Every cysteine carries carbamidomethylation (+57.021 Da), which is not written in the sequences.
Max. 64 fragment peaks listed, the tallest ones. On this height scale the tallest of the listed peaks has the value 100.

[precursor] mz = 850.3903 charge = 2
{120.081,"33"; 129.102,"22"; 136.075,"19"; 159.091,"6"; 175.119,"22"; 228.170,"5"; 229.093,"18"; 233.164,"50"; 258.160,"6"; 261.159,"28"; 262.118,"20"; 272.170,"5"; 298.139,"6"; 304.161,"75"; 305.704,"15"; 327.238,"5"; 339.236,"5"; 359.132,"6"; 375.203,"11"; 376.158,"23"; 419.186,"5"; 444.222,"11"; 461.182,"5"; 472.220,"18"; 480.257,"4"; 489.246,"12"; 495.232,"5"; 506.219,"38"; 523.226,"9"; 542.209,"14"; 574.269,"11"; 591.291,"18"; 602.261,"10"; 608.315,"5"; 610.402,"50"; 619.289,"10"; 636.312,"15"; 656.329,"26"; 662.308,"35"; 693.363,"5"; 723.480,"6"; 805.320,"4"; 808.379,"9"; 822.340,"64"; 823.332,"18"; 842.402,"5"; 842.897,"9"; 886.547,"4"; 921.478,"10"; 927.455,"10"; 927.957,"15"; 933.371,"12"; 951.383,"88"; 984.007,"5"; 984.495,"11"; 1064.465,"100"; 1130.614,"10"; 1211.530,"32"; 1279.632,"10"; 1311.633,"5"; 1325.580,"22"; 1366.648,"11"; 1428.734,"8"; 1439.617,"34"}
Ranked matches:
1) IFNNFLECGVSDER - 99%
Calculated mass: 1698.7672 Da
Precursor error: -0.7 ppm
Matched intensity: 66%
From protein: Telomere-associated protein RIF1 (RIF1, Q5UIP0)
Precursor neutral mass: 1698.766 Da
Order taken from the database: I1-F2, G9-V10
Fragment ions: 175.119 (y1), 304.161 (y2), 419.186 (y3), 506.219 (y4), 662.308 (y6), 822.340 (y7), 951.383 (y8), 1064.465 (y9), 1211.530 (y10), 1325.580 (y11), 1439.617 (y12), 261.159 (b2), 375.203 (b3), 489.246 (b4), 636.312 (b5), 805.320 (y7-NH3), 933.371 (y8-H2O), 472.220 (b4-NH3), 619.289 (b5-NH3), 233.164 (a2), 608.315 (a5), 229.093 (internal-NN), 262.118 (internal-FN), 376.158 (internal-FNN), 523.226 (internal-FNNF), 120.081 (imm F)
Probable second peptide in the scan: YGLSGSDVLDNVAYAR, charge 2, m/z 850.42; its peaks: 480.257 (y4), 693.363 (y6), 921.478 (y8), 1279.632 (y12), 1366.648 (y13)

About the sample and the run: Species sampled: Homo sapiens. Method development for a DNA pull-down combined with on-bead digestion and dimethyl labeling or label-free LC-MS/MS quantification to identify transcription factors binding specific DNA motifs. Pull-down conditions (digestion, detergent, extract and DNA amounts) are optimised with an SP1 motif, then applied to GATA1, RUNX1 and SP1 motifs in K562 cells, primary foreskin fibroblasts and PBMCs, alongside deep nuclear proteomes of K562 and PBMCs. Experimental condition: strain: K562; treatment: none (nuclear proteome); extract: nuclear extract, FASP digest; method: label-free, SAX fractionation; fraction: SAX pH 4. Precursor fragmentation: HCD.